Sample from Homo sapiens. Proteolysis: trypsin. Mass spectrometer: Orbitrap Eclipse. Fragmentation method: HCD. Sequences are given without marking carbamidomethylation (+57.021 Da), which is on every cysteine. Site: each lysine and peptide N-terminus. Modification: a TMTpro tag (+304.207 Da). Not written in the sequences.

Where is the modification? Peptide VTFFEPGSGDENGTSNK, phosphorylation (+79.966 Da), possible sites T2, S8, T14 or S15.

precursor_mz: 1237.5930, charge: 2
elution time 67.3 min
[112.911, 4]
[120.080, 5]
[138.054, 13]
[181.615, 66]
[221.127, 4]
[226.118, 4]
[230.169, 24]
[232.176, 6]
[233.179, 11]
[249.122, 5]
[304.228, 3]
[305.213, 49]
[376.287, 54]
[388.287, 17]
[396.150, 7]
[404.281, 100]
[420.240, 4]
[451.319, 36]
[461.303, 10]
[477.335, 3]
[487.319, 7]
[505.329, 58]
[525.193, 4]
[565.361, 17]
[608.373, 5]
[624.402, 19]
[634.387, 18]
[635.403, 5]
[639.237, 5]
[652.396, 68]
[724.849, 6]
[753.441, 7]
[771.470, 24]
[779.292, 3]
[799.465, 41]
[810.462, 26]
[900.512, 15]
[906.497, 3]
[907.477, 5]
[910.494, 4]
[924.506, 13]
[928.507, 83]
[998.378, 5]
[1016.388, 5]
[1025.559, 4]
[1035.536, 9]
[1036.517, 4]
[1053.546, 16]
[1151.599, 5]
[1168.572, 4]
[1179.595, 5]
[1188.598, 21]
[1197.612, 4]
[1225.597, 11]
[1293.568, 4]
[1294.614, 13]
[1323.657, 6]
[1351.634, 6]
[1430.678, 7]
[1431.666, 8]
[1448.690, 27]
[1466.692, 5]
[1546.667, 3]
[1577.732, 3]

Localized to S8: VTFFEPGS(ph)GDENGTSNK. With the modification on S8 there is a fit to b2 at 505.329, b4 at 799.465 and b5 at 928.507; with it on T2 there is not. With the modification on S8 there is a fit to y5 at 810.462, y6 at 924.506 and y7 at 1053.546; with it on T14 there is not. The site that agrees with y5 at 810.462, y6 at 924.506 and y7 at 1053.546 is S8 and not S15.

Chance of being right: 99%
Identified fragments:
451.319: y1
565.361: y2
753.441: y4
810.462: y5
924.506: y6
1053.546: y7
1168.572: y8
1225.597: y9
1546.667: y12
404.281: b1
505.329: b2
652.396: b3
799.465: b4
928.507: b5
1025.559: b6
906.497: y6-H2O
907.477: y6-NH3
1035.536: y7-H2O
1036.517: y7-NH3
1294.614: y10-H3PO4
1351.634: y11-H3PO4
1448.690: y12-H3PO4
724.849: y12-H3PO4^2
1577.732: y13-H3PO4
487.319: b2-H2O
634.387: b3-H2O
910.494: b5-H2O
1151.599: b8-H3PO4
1323.657: b10-H3PO4
376.287: a1
477.335: a2
624.402: a3
771.470: a4
900.512: a5
1188.598: precursor-H3PO4^2
221.127: internal-TF-CO
249.122: internal-TF
120.080: imm F
305.213: whole tag